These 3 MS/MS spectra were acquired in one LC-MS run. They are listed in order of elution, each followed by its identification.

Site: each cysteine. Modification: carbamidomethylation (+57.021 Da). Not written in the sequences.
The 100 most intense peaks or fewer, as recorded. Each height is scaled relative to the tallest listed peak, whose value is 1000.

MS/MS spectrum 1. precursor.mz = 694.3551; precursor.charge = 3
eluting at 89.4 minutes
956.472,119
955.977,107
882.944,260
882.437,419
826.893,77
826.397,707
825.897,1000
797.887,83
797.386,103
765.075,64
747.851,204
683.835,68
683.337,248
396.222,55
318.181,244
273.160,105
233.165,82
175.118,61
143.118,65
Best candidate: GLFIGVELTEAARPYCER
Probability: 0.90
Also possible: nothing close
PTMs: only the fixed ones | Bond coverage: 7 of 17 | Source protein: Ornithine aminotransferase (rocD, P38021) | Measured neutral mass: 2080.043 Da
Peak identities: 825.897: y14++ | 826.397: y14++ isotope | 882.437: y15++ | 882.944: y15++ isotope | 683.337: y11++ | 318.181: b3 | 747.851: y12++ | 956.472: y16++ isotope | 955.977: y16++ | 797.386: y13++ | 797.887: y13++ isotope | 826.893: y14++ 2nd isotope | 683.835: y11++ isotope | 143.118: a2 | 175.118: y1

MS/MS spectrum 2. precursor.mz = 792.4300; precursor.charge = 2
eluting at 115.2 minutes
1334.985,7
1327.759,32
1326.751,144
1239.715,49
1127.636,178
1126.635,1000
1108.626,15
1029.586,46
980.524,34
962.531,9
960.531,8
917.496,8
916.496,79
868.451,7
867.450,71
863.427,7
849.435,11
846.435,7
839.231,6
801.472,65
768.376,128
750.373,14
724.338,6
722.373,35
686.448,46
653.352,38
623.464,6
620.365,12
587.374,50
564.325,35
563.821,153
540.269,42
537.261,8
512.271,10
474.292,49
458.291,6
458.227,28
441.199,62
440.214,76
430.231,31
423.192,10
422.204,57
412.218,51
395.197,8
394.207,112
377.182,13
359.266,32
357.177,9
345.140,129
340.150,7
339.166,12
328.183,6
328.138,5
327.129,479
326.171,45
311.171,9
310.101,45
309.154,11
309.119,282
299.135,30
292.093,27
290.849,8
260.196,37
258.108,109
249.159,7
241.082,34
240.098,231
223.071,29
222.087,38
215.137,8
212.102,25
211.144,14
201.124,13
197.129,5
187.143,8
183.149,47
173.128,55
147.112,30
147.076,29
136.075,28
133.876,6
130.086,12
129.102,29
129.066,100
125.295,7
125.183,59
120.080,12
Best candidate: EQSLPLDDVLDVLK
Probability: 0.99
Also possible: nothing close
PTMs: none | Bond coverage: 12 of 13 | Source protein: Histidine biosynthesis bifunctional protein HisIE (hisI, O34912) | Measured neutral mass: 1582.845 Da
Peak identities: 1126.635: y10 | 327.129: b3-H2O | 240.098: b2-H2O | 1127.636: y10 isotope | 563.821: y10++ | 1326.751: y12 | 345.140: b3 | 258.108: b2 | 916.496: y8 | 440.214: b4-H2O | 801.472: y7 | 441.199: b4-NH3 | 173.128: int. SL-CO | 587.374: y5 | 1239.715: y11 | 474.292: y4 | 183.149: int. LP-CO | 686.448: y6 | 1029.586: y9 | 326.171: int. PLD | 540.269: int. PLDDV | 653.352: int. PLDDVL | 260.196: y2 | 564.325: y10++ isotope | 241.082: b2-NH3 | 1327.759: y12 isotope | 359.266: y3 | 430.231: a4 | 147.112: y1 | 129.102: y1-H2O | 458.227: b4 | 1108.626: y10-H2O | 211.144: int. LP | 201.124: int. SL | 620.365: y11++ | 130.086: y1-NH3 | 537.261: b5-H2O | 917.496: y8 isotope

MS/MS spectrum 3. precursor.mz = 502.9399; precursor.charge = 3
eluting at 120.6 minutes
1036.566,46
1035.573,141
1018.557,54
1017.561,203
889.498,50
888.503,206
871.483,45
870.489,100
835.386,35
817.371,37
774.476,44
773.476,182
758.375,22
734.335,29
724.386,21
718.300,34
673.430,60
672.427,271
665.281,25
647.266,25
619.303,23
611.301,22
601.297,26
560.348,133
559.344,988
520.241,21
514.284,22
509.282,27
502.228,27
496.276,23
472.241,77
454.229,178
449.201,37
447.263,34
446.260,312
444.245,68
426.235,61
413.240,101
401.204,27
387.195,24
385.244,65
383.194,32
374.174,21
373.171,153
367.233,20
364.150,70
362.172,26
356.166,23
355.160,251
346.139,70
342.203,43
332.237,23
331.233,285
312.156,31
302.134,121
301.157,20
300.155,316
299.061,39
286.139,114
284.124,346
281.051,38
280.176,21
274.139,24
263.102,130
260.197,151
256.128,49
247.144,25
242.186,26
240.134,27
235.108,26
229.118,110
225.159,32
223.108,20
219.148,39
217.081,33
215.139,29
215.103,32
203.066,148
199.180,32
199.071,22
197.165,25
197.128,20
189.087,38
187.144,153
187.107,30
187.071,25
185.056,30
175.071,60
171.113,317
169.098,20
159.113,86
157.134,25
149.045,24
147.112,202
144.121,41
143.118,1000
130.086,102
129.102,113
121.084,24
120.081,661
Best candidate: AVDSVFDTILDALK
Probability: 0.99
Also possible: nothing close
PTMs: none | Bond coverage: 12 of 13 | Source protein: DNA-binding protein HU 1 (hbs, P08821) | Measured neutral mass: 1505.798 Da
Peak identities: 143.118: a2 | 559.344: y5 | 120.081: imm F | 284.124: int. VDS-H2O | 171.113: b2 | 300.155: int. LDA | 446.260: y4 | 331.233: y3 | 672.427: y6 | 355.160: b4-H2O | 888.503: y8 | 1017.561: y9-H2O | 147.112: y1 | 773.476: y7 | 454.229: b5-H2O | 373.171: b4 | 187.144: int. TI-CO | 260.197: y2 | 203.066: int. DS | 1035.573: y9 | 560.348: y5 isotope | 263.102: int. FD | 302.134: int. VDS | 286.139: b3 | 129.102: y1-H2O | 229.118: int. LD | 130.086: y1-NH3 | 413.240: int. ILDA | 870.489: y8-H2O | 159.113: int. SV-CO | 472.241: b5 | 364.150: int. FDT | 346.139: int. FDT-H2O | 444.245: a5 | 175.071: int. DS-CO | 673.430: y6 isotope | 1018.557: y9-H2O isotope | 889.498: y8 isotope | 774.476: y7 isotope | 342.203: int. ILD | 144.121: a2 isotope | 219.148: int. VF-CO | 189.087: int. DT-CO | 817.371: b8-H2O | 449.201: int. DSVF | 835.386: b8 | 447.263: y4 isotope | 217.081: int. DT | 215.103: int. VD | 187.107: int. SV | 185.056: int. DS-H2O | 215.139: int. TI | 734.335: b7 | 509.282: y9-H2O++ | 401.204: int. VDSV | 362.172: int. VFD | 242.186: y2-H2O | 235.108: int. FD-CO | 601.297: b6-H2O | 247.144: int. VF | 187.071: int. DA | 121.084: imm F isotope | 356.166: b4-H2O isotope | 332.237: y3 isotope | 619.303: b6 | 199.071: int. DT-H2O | 280.176: y5++ | 374.174: b4 isotope | 169.098: int. SV-H2O | 197.128: int. TI-H2O | 301.157: int. LDA isotope

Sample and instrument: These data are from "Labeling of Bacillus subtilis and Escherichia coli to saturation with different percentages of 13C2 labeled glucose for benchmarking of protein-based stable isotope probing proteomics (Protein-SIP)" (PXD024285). Species listed for the study: Escherichia coli and Bacillus subtilis subsp. subtilis 6051-HGW. Cell pellets lysed in SDS/DTT buffer at 95 °C, FASP tryptic digestion; 400-800 ng peptides on C18 precolumn and 50 cm PepMap C18 column, 140 min gradient, Q Exactive Plus, MS1 resolution 70,000, data-dependent MS/MS. The enzyme used for digestion was trypsin. The instrument in this experiment was Q Exactive Plus; ions were fragmented by HCD.